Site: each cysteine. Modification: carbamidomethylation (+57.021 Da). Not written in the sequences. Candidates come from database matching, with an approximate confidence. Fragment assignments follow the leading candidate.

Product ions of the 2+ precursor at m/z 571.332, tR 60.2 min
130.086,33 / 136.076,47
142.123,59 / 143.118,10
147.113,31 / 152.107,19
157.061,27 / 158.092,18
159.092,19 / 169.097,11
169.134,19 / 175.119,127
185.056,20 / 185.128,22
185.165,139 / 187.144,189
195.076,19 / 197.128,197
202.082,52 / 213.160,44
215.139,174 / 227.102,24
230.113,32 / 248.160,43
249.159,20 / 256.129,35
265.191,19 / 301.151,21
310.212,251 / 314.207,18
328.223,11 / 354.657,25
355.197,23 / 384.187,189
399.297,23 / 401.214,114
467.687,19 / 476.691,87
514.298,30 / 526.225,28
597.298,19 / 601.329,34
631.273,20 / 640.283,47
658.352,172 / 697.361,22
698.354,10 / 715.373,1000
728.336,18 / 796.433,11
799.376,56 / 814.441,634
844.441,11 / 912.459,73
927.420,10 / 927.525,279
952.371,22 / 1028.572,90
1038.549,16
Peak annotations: 175.119 is y1 +R; 401.214 is y3 +PE; 514.298 is y4 +I; 601.329 is y5 +S; 658.352 is y6 +G; 715.373 is y7 +G; 814.441 is y8 +V; 927.525 is y9 +I; 1028.572 is y10 +T; 215.139 is b2 +IT; 328.223 is b3 +I; 158.092 is y1-17; 384.187 is y3-17; 697.361 is y7-18; 796.433 is y8-18; 197.128 is b2-18; 310.212 is b3-18; 187.144 is a2; 185.165 is int IV-28; 202.082 is int GGS; 213.160 is int IV; 227.102 is int PE; 301.151 is int VGGS; 314.207 is int TIV; 355.197 is int GSIP
Peptide matches:
* ITIVGGSIPER: high
PTMs: none; Monoisotopic mass: 1140.6503 Da; Matched intensity: 80%; Bond coverage: 9 of 10; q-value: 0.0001; Protein's organism: Cajanus cajan; Measured neutral mass: 1140.649 Da; Stretches of unproven order: P9-E10

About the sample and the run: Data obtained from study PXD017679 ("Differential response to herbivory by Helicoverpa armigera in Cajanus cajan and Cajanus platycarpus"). The sample originates from Cajanus cajan. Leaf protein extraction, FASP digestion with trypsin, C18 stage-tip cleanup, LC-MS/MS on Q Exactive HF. Recorded for this sample: material: leaf. Proteins were proteolysed with trypsin. The instrument in this experiment was Q Exactive HF.